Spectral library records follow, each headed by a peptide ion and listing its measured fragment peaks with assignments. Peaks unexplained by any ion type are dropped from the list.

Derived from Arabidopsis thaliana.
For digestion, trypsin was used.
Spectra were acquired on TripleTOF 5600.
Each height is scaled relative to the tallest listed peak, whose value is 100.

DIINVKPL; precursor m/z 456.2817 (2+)
201.122:91% a2
228.134:53% IN internal
229.119:19% b2
229.158:69% y2
333.715:14% y6-17(2+)
357.243:14% y3
555.324:10% b5
570.364:100% y5
683.439:24% y6
780.469:5% b7
Probability correct: 0.95

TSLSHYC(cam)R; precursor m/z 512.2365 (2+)
110.073:20% H immonium
136.074:14% Y immonium
161.095:12% a2
175.119:11% y1
189.087:14% b2
225.098:28% SH internal
284.162:13% b3-18
318.134:25% y4(2+)
335.151:15% y2
361.658:19% y5(2+)
388.158:15% SHY internal
418.198:14% y6(2+)
461.714:11% y7(2+)
481.183:13% y3-17
498.215:59% y3
503.234:15% parent-18(2+)
526.253:5% b5
618.240:7% y4-17
635.269:48% y4
689.324:2% b6
704.293:20% y5-18
705.282:3% y5-17
722.305:100% y5
817.383:2% y6-18
818.367:5% y6-17
835.385:41% y6
849.346:2% b7
904.410:3% y7-18
922.418:12% y7
Probability correct: 0.99

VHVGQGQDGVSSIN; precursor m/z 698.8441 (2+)
133.059:19% y1
237.135:7% b2
246.145:20% y2
336.204:20% b3
439.705:11% b9(2+)
489.247:7% b10(2+)
519.272:9% y5
821.398:11% b8
860.408:7% b9-18
861.385:7% b9-17
878.407:21% b9
977.480:24% b10
1046.484:11% b11-18
1064.492:11% b11
1133.520:32% b12-18
1151.557:33% b12
1396.685:100% parent
Probability correct: 0.99

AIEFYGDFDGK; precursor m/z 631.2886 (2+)
102.053:7% E immonium
120.081:15% F immonium
129.103:7% y1-18
136.076:19% Y immonium
157.133:46% a2
185.129:24% b2
204.133:9% y2
314.175:36% b3
319.159:14% y3
461.234:9% b4
466.229:14% y4
539.232:9% y9(2+)
638.276:70% y6
783.317:5% y7-18
801.339:60% y7
948.402:54% y8
1059.442:12% y9-18
1077.446:100% y9
Probability correct: 0.99

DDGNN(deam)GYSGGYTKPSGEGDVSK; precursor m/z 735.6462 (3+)
129.103:20% y1-18
136.075:12% Y immonium
230.152:6% TK internal
231.058:24% b2
288.082:18% b3
402.126:18% b4
438.210:8% y9(2+)
502.258:8% y10(2+)
543.206:8% PSGEGD internal
691.341:19% y14(2+)
729.977:3% parent-17(3+)
778.355:14% y8
816.385:10% y16(2+)
875.412:100% y9
959.432:8% y19(2+)
979.424:12% y20-17(2+)
987.930:18% y20(2+)
1003.524:18% y10
1104.551:6% y11
1185.412:4% b12-17
1324.634:5% y13
1330.513:6% b13
1381.654:4% y14
1468.709:41% y15
1571.651:4% b16
1688.767:24% y17
1803.814:69% y18
1953.752:2% b20-18
2204.927:100% parent
Probability correct: 0.95

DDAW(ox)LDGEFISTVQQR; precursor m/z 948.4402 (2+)
302.098:2% b3
303.176:9% y2
431.238:18% y3
504.173:11% b4
530.297:4% y4
631.357:4% y5
718.381:27% y6
788.891:12% y13-18(2+)
831.470:24% y7
918.349:6% b8
939.445:9% parent-18(2+)
961.511:3% y8-17
978.530:27% y8
1065.420:5% b9
1107.575:4% y9
1160.476:4% b10-18
1164.595:26% y10
1178.503:9% b10
1261.601:6% y11-18
1265.546:3% b11
1279.634:29% y11
1392.712:13% y12
1447.650:3% b13-18
1465.652:3% b13
1577.779:2% y13-17
1895.881:100% parent
Probability correct: 0.90